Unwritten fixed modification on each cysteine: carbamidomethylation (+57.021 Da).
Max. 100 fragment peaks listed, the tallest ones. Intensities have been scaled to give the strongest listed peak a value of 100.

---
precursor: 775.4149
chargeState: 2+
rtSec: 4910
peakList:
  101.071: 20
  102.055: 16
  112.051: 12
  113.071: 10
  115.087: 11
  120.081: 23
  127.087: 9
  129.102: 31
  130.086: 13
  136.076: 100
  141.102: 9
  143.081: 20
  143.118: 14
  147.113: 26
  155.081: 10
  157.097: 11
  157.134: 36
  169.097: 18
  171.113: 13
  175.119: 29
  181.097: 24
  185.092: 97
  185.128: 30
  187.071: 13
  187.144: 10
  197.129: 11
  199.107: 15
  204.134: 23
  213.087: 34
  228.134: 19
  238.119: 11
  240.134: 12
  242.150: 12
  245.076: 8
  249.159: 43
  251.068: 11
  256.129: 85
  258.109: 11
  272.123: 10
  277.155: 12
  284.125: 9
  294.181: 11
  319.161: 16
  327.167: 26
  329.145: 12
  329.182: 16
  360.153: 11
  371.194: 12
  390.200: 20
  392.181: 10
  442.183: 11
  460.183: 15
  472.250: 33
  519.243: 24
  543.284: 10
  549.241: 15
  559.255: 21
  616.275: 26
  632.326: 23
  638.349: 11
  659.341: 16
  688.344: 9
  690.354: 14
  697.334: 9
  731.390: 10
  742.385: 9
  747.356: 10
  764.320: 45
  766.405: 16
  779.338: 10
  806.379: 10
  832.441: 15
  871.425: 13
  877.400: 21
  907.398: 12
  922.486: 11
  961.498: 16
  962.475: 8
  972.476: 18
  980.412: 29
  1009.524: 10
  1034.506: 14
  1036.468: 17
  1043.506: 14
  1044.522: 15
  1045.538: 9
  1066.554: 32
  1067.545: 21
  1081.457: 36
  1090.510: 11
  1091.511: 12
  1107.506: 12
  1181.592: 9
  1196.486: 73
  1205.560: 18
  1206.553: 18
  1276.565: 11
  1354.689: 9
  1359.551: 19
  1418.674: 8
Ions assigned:
mz,ion
147.113,y1
638.349,y6
766.405,y7
922.486,y9
1009.524,y10
1066.554,y11
185.128,b2
371.194,b4
129.102,y1-H2O
130.086,y1-NH3
731.390,y15-NH3^2
157.134,a2
101.071,immonium Q
102.055,immonium E
136.076,immonium Y
Assignment: ALEGLGSGVQGSLAYK (confident, 99%)
Mods: none
Chemical formula: C68H112N18O23
Monoisotopic mass: 1548.8148 Da
Explained intensity: 19%
Bond coverage: 8 of 15
Organism: Chlorella vulgaris
Measured neutral mass: 1548.815 Da
Order not fixed by the main ion series: A1-L2, E3-G4, G8-V9, G11-Y15

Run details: Sample species: Chlorella vulgaris. Sample details: material: whole cells; treatment: spark discharge; extract: pellet; time: directly processed. Digested with trypsin. Fragment spectra were generated by HCD and measured on Q Exactive.